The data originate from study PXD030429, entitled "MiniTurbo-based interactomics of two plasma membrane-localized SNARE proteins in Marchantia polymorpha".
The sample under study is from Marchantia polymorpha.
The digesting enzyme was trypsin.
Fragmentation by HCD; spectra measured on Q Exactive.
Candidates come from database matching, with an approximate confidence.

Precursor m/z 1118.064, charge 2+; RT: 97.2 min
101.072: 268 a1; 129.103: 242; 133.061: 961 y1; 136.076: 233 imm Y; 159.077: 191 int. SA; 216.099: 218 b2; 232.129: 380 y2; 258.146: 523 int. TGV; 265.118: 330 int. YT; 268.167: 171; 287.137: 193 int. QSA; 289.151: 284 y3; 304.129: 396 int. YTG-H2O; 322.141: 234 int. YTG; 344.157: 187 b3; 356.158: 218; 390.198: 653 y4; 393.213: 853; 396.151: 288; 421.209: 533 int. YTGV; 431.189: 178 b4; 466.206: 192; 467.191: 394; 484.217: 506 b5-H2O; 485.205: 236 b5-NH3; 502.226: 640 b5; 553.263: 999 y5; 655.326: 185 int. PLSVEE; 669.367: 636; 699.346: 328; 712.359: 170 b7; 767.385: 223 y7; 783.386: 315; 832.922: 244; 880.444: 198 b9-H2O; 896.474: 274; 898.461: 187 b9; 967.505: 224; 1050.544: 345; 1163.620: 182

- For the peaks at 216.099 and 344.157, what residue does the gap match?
  Peak-to-peak difference 128.058; matches glutamine (Q), residue mass 128.059.

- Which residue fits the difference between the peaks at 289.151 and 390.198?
  Spacing 101.047 -> threonine (T), residue mass 101.048.

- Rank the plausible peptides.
  1. QSQSAPLSVEEQIATIYTGVN [very high]